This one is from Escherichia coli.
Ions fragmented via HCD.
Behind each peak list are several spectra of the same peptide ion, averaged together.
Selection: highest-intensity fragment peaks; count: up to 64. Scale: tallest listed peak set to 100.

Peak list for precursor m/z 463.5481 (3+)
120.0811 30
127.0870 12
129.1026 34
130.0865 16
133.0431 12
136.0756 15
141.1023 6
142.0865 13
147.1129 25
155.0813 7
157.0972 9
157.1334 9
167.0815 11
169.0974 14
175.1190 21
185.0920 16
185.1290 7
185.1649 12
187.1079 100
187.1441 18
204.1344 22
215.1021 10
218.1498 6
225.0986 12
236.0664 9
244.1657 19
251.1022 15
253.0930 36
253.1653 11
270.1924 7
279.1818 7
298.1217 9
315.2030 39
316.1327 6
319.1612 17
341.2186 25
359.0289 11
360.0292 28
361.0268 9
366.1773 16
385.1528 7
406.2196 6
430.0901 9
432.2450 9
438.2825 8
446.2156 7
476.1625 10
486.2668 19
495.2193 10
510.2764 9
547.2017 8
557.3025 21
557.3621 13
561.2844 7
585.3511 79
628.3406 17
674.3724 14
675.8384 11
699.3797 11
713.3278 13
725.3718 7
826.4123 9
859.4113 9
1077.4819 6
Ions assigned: y1-H2O = 129.1026, y1-NH3 = 130.0865, Imm-C(cam) = 133.0431, y1 = 147.1129, a2 = 187.1079, b2 = 215.1021, y2 = 218.1498, int(PSM-H2O) = 298.1217, y3 = 315.2030, int(PSM) = 316.1327, int(PSMC(+57.02)) = 476.1625, y5 = 486.2668, int(PSMC(+57.02)A) = 547.2017, y6 = 557.3025, y7 = 628.3406, y8 = 699.3797, y9 = 859.4113, y11 = 1077.4819
Top candidate: DVPSMC(+57.02)AAAGNPAK (0.99)
Mods: carbamidomethylation on C6; Calculated monoisotopic mass: 1387.6224 Da; Share of listed intensity explained: 35%; Residues whose order the peaks leave open: D1-V2, S4-M5, G10-N11